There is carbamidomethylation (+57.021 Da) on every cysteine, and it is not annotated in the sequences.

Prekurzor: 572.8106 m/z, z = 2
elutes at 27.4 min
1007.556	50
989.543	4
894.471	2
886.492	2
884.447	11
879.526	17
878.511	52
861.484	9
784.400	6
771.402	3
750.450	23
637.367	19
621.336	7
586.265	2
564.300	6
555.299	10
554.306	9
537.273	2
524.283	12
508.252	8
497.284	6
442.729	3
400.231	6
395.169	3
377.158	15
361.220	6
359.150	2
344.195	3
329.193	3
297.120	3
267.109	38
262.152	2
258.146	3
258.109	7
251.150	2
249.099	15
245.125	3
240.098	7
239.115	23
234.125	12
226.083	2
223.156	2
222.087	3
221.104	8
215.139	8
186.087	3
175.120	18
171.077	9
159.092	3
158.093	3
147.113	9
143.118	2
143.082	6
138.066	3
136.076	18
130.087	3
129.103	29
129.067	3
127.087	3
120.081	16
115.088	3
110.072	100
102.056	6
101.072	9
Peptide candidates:
1. HEQLLYVSR	confident, 99%
Mods: none; Molecular formula: C51H81N15O15; Theoretical neutral mass: 1143.6037 Da; Precursor mass error: +2.6 ppm; Backbone bonds with an ion: 8 of 8; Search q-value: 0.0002; From protein: Proline dehydrogenase 1, mitochondrial (PRODH, O43272); Observed mass: 1143.607 Da; Stretches of unproven order: none
Annotation:
110.072  immonium H
878.511  y7
1007.556  y8
267.109  b2
239.115  a2
750.450  y6
637.367  y5
175.120  y1
136.076  immonium Y
249.099  b2-H2O
377.158  b3-H2O
524.283  y4
861.484  y7-NH3
101.072  immonium Q
508.252  b4
258.109  internal EQ
240.098  internal EQ-H2O
621.336  b5
784.400  b6
564.300  parent-NH3^2
102.056  immonium E
361.220  y3
989.543  y8-H2O
395.169  b3
344.195  y3-NH3
245.125  y2-NH3
158.093  y1-NH3
262.152  y2

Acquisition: The analysed material came from Homo sapiens. Sample details: material: brain tumor tissue; clinical group: meningioma. Proteolytic enzyme: trypsin. Precursors were fragmented using HCD; instrument: Q Exactive.